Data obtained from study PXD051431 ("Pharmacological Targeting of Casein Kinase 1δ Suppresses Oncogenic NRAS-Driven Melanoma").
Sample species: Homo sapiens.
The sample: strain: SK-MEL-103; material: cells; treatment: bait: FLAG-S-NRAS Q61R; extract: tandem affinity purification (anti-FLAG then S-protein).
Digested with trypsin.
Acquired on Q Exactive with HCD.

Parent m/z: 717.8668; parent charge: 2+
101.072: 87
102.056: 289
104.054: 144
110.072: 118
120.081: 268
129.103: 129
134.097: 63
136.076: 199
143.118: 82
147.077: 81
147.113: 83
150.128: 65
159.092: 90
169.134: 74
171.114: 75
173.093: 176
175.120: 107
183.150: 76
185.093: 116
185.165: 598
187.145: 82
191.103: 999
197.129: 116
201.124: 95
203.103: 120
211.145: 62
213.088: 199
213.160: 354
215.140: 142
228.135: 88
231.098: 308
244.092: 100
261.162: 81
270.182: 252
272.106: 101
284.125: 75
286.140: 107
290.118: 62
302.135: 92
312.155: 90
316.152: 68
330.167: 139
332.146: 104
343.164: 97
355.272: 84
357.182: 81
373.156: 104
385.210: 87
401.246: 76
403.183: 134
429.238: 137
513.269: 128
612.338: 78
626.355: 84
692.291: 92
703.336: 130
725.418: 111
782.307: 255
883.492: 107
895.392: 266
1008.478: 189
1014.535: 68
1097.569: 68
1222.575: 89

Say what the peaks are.
101.072 [Imm-Q]; 102.056 [Imm-E]; 104.054 [Imm-M]; 173.093 [y2-H2O+]; 185.165 [a2+]; 191.103 [y2+]; 213.160 [b2+]; 270.182 [b3+]; 272.106 [internal-TGM-H2O]; 286.140 [internal-GLD]; 290.118 [internal-TGM]; 302.135 [y3-H2O+]; 332.146 [internal-TET]; 343.164 [internal-DQV]; 385.210 [internal-VGLD]; 403.183 [y4-H2O+]; 626.355 [b6+]; 692.291 [y7-H2O+]; 725.418 [b7+]; 883.492 [b9+]; 1014.535 [b10+]; 1097.569 [b11-H2O+]; 1222.575 [y12+]

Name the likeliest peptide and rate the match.
IVGLDQVTGMTETA (firm)

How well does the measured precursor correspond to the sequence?
Taking 717.8609 as the calculated m/z, the error equals +8.3 ppm.

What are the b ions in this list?
b2, b3, b6, b7, b9 and b10.